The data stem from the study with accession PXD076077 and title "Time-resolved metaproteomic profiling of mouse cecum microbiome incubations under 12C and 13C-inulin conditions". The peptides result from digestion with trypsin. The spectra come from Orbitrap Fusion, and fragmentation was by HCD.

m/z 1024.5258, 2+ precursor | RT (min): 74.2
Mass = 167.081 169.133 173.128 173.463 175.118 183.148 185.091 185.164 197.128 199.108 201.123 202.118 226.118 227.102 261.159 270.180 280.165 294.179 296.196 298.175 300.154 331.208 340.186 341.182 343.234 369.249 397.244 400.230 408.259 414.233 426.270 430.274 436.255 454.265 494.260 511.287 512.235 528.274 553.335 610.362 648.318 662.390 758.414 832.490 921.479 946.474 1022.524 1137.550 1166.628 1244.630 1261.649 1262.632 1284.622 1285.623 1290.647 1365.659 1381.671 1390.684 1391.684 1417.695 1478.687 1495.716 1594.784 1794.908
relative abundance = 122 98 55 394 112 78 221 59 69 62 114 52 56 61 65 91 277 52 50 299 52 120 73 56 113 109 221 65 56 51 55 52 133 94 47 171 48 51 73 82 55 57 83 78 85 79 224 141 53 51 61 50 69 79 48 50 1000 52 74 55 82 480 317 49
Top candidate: GVPSIVNPFDTYAQEVGVR (prob. 99%)
Mods: none; Chemical formula: C92H142N24O29; Monoisotopic mass: 2047.0375 Da; Error: -0.2 ppm; Bonds covered: 14 of 18; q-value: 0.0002; Neutral mass: 2047.037 Da; Order not shown by the fragments: G1-V2, A13-E15, G17-V18
Matched peaks: y1 at 175.118 | y3 at 331.208 | y4 at 430.274 | y7 at 758.414 | y8 at 921.479 | y9 at 1022.524 | y10 at 1137.550 | y11 at 1284.622 | y12 at 1381.671 | y13 at 1495.716 | y14 at 1594.784 | y16 at 1794.908 | y17++ at 946.474 | b4 at 341.182 | b5 at 454.265 | b6 at 553.335 | y13-NH3 at 1478.687 | b5-H2O at 436.255 | a5 at 426.270 | internal PS-H2O at 167.081 | internal VP-CO at 169.133 | internal SI-CO at 173.128 | internal PS at 185.091 | internal VP at 197.128 | internal SI at 201.123 | internal PSI-H2O at 280.165 | internal PSI at 298.175 | internal VPSI at 397.244 | internal SIVN at 414.233 | internal PSIVN at 511.287 | y11 13C at 1285.623